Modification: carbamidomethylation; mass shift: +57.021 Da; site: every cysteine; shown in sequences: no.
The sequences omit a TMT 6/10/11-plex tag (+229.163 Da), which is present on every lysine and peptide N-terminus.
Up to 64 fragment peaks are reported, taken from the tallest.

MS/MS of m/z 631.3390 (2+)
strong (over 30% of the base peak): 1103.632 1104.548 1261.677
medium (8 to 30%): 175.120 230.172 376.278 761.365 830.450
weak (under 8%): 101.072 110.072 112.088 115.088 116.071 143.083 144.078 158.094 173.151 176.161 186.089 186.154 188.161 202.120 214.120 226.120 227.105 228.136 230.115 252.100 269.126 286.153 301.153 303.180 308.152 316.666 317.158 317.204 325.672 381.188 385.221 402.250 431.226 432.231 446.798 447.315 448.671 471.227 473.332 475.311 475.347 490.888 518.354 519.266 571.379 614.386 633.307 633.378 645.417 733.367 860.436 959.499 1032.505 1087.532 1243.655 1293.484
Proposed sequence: SDSNQVVQR
Match confidence: secure, 99%
Formula: C48[13C]4H89N16[15N]O19
Error: +0.7 ppm
Backbone bonds with an ion: 8 of 8
Peak labels: 101.072 -> imm Q | 112.088 -> imm R-NH3 | 158.094 -> y1-NH3 | 175.120 -> y1 | 230.172 -> intact tag | 286.153 -> y2-NH3 | 303.180 -> y2 | 317.204 -> b1 | 385.221 -> y3-NH3 | 402.250 -> y3 | 432.231 -> b2 | 519.266 -> b3 | 633.307 -> b4 | 733.367 -> a5 | 761.365 -> b5 | 830.450 -> y7 | 860.436 -> b6 | 959.499 -> b7 | 1261.677 -> parent

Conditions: Organism: Cupriavidus necator H16. Cells lysed in urea or heated over a 30–100 °C gradient then lysed; tryptic digestion, TMT-10plex labelling for thermal profiling; nano-LC C18, 300 min gradient; Q Exactive positive mode, top-12 DDA HCD; MaxQuant search. enzyme=trypsin. Which instrument? Q Exactive. These are deconvoluted peaks, so an ion of higher charge, the precursor included, can appear at its 1+ m/z.